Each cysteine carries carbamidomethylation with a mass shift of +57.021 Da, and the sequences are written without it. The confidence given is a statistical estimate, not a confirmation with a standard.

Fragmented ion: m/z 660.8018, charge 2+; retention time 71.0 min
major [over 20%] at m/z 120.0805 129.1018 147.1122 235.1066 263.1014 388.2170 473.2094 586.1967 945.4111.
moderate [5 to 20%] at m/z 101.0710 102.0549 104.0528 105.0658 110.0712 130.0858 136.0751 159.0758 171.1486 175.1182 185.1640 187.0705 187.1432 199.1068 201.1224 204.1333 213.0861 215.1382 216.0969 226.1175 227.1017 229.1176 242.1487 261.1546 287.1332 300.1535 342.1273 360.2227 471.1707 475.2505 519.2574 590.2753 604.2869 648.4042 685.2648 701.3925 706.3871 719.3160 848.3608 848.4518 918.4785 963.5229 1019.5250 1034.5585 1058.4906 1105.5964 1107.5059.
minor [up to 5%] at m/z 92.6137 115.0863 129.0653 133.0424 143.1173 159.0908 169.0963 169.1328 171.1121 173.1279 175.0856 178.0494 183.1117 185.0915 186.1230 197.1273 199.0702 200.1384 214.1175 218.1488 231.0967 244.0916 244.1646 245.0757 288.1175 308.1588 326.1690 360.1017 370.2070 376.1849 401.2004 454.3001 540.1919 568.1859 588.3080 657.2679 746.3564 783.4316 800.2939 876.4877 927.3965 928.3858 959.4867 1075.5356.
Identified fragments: 102.05 imm E; 120.08 imm F; 129.10 y1-H2O; 130.09 y1-NH3; 147.11 y1; 186.12 internal-VN-CO; 199.11 internal-PE-CO; 214.12 internal-VN; 227.10 internal-PE; 235.11 a2; 245.08 internal-ED; 261.15 y2; 263.10 b2; 342.13 internal-PED; 360.10 internal-DED; 360.22 y3; 376.18 b3; 471.17 internal-PEDE; 473.21 y8 2+; 475.25 y4; 586.20 internal-PEDED; 604.29 y5; 685.26 internal-PEDEDV; 719.32 y6; 848.36 y7; 927.40 y8-H2O; 928.39 y8-NH3; 945.41 y8; 1058.49 y9
Plausible peptides:
- DFLPEDEDVNK: confident
Chemical formula: C57H85N13O23
Bond coverage: 9 of 10
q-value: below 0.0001
Taxon: Sparus aurata
Residues the ladder does not order: D1-F2

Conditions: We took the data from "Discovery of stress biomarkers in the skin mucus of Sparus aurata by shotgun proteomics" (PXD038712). Sample source (organism): Sparus aurata. Sample conditions: material: skin mucus; treatment: hypoxia. The protease used was trypsin. The measurements were made on Q Exactive.